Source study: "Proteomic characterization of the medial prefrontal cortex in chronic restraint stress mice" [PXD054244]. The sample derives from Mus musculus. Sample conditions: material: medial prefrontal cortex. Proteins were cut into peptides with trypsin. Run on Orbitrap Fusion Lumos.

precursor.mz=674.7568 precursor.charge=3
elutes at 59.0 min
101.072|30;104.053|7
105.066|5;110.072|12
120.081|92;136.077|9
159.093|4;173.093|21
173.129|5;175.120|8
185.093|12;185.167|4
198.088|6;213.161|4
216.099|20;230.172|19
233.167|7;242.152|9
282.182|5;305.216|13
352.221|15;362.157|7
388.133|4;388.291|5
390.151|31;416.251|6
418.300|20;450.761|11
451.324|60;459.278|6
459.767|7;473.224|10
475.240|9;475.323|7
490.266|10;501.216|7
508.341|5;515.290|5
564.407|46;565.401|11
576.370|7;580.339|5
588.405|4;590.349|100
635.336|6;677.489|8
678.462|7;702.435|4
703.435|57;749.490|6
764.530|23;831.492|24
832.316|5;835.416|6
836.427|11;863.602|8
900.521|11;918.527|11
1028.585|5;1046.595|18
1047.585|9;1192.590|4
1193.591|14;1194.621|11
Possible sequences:
* [TMTpro]-IGDLQSQIVSLLK[TMTpro] (99%)
Molecular formula: C79[13C]14H162N18[15N]4O26
Calculated mass: 2021.2382 Da
Precursor mass error: +5.1 ppm
Explained intensity: 52%
Bonds covered: 12 of 12
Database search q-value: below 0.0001
Protein: Collagen alpha-3(VI) chain (Col6a3, E9PWQ3)
Protein's organism: Mus musculus
Measured neutral mass: 2021.249 Da
Annotated peaks:
101.072|30 [immonium Q];104.053|7 [unknown]
105.066|5 [unknown];110.072|12 [unknown]
120.081|92 [unknown];136.077|9 [unknown]
159.093|4 [unknown];173.093|21 [unknown]
173.129|5 [unknown];175.120|8 [unknown]
185.093|12 [unknown];185.167|4 [IV-CO internal]
198.088|6 [QS-H2O internal];213.161|4 [IV internal]
216.099|20 [QS internal];230.172|19 [unknown]
233.167|7 [unknown];242.152|9 [LQ internal]
282.182|5 [unknown];305.216|13 [intact tag]
352.221|15 [unknown];362.157|7 [unknown]
388.133|4 [unknown];388.291|5 [unknown]
390.151|31 [unknown];416.251|6 [unknown]
418.300|20 [b1];450.761|11 [unknown]
451.324|60 [y1];459.278|6 [unknown]
459.767|7 [unknown];473.224|10 [unknown]
475.240|9 [unknown];475.323|7 [b2]
490.266|10 [unknown];501.216|7 [unknown]
508.341|5 [unknown];515.290|5 [unknown]
564.407|46 [y2];565.401|11 [unknown]
576.370|7 [unknown];580.339|5 [unknown]
588.405|4 [unknown];590.349|100 [b3]
635.336|6 [unknown];677.489|8 [y3]
678.462|7 [unknown];702.435|4 [unknown]
703.435|57 [b4];749.490|6 [unknown]
764.530|23 [y4];831.492|24 [b5]
832.316|5 [unknown];835.416|6 [unknown]
836.427|11 [unknown];863.602|8 [y5]
900.521|11 [b6-H2O];918.527|11 [b6]
1028.585|5 [b7-H2O];1046.595|18 [b7]
1047.585|9 [unknown];1192.590|4 [unknown]
1193.591|14 [unknown];1194.621|11 [unknown]